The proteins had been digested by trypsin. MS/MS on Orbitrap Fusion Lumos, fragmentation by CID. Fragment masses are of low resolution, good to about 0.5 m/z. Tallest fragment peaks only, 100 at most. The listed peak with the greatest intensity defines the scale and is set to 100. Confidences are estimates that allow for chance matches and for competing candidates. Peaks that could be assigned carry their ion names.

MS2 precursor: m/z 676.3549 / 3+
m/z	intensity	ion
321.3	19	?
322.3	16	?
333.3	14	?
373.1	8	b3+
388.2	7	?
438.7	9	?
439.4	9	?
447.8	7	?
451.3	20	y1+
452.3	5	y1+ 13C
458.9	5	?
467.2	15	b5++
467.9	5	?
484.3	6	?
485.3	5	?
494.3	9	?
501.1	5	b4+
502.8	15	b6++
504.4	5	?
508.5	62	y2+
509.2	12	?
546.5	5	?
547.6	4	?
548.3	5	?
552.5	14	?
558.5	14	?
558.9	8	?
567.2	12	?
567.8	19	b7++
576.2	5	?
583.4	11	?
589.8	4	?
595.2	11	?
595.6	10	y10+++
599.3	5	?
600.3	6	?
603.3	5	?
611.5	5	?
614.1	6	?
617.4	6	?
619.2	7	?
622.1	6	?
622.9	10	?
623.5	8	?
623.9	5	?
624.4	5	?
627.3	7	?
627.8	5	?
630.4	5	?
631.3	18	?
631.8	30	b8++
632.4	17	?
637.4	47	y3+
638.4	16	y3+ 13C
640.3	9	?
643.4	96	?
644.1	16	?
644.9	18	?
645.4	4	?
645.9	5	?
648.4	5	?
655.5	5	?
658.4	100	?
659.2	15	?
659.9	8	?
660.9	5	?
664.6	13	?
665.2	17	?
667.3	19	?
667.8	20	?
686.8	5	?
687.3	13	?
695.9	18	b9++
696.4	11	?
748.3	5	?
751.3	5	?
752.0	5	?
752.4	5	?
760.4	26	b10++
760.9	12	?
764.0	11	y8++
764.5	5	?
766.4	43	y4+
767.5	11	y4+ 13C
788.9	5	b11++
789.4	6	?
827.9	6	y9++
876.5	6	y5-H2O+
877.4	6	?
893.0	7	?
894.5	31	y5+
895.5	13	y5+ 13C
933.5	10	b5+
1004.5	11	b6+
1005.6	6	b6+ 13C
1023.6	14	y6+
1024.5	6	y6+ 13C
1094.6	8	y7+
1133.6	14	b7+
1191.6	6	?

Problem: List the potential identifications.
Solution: {"NEEQK[TMTpro]AEQEEGK[TMTpro]": "very strong, 99%"}

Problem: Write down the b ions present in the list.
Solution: b3, b4, b5, b6, b7, b8, b9, b10 and b11.

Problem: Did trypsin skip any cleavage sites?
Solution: Missed cleavage count: 1; located after K5.